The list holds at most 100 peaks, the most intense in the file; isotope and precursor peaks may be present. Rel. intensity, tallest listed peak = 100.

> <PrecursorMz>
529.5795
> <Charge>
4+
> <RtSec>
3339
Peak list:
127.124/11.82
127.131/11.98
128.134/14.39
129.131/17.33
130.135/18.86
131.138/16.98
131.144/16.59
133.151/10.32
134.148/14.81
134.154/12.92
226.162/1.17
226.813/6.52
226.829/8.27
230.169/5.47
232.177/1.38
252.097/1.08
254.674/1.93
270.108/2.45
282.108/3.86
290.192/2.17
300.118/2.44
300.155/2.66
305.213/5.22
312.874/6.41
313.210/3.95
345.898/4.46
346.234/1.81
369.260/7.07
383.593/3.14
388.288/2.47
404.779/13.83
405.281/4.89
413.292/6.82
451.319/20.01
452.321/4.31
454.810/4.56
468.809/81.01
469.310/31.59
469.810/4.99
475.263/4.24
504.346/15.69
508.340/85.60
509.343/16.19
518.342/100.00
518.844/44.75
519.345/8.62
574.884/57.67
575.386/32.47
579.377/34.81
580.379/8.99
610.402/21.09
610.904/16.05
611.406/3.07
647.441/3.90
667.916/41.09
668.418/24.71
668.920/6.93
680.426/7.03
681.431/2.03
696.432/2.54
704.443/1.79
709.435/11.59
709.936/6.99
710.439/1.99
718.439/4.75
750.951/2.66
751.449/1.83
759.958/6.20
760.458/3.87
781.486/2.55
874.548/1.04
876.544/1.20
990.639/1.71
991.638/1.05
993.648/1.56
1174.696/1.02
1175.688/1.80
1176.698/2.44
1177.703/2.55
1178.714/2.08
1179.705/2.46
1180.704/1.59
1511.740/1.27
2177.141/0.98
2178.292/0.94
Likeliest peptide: (tmtpro)-K(tmtpro)AQVLADTTAGK(tmtpro), very high
Modifications: a TMTpro tag on the N-terminus, a TMTpro tag on K1 and a TMTpro tag on K12
Monoisotopic mass: 2114.2881 Da
Explained intensity: 88%
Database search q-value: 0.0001
Protein match: Transketolase-like pyrimidine-binding domain-containing protein (Bd3475, Q6MHR5)
Protein positions: 536-547
Organism: Bdellovibrio bacteriovorus
Observed mass: 2114.289 Da
Residues whose order the peaks leave open: none
Ions assigned: 451.319 y1 | 226.162 y1(2+) | 508.340 y2 | 254.674 y2(2+) | 579.377 y3 | 290.192 y3(2+) | 680.426 y4 | 369.260 b1(2+) | 404.779 b2(2+) | 468.809 b3(2+) | 518.342 b4(2+) | 574.884 b5(2+) | 610.402 b6(2+) | 667.916 b7(2+) | 718.439 b8(2+) | 475.263 y7-H2O(2+) | 709.435 b8-H2O(2+) | 759.958 b9-H2O(2+) | 300.155 internal LAD | 305.213 whole tag | 127.124 tag reporter | 127.131 tag reporter | 128.134 tag reporter | 129.131 tag reporter | 130.135 tag reporter | 131.138 tag reporter | 131.144 tag reporter | 133.151 tag reporter | 134.148 tag reporter | 134.154 tag reporter | 405.281 b2(2+)+i | 452.321 y1+i | 469.310 b3(2+)+i | 469.810 b3(2+)+2i | 509.343 y2+i | 518.844 b4(2+)+i | 519.345 b4(2+)+2i | 575.386 b5(2+)+i | 580.379 y3+i | 610.904 b6(2+)+i | 611.406 b6(2+)+2i | 668.418 b7(2+)+i | 668.920 b7(2+)+2i | 681.431 y4+i | 709.936 b8-H2O(2+)+i | 710.439 b8-H2O(2+)+2i | 760.458 b9-H2O(2+)+i

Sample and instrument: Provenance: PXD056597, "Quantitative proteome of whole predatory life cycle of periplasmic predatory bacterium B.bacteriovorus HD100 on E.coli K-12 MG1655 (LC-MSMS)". The sample material stems from Bdellovibrio bacteriovorus HD100. Recorded for this sample: strain: HD100 and K-12 MG1655; material: cell pellet; genotype: wild type; medium: Ca/HEPES buffer. Proteins were subjected to digestion with trypsin. The data come from Orbitrap Fusion Lumos.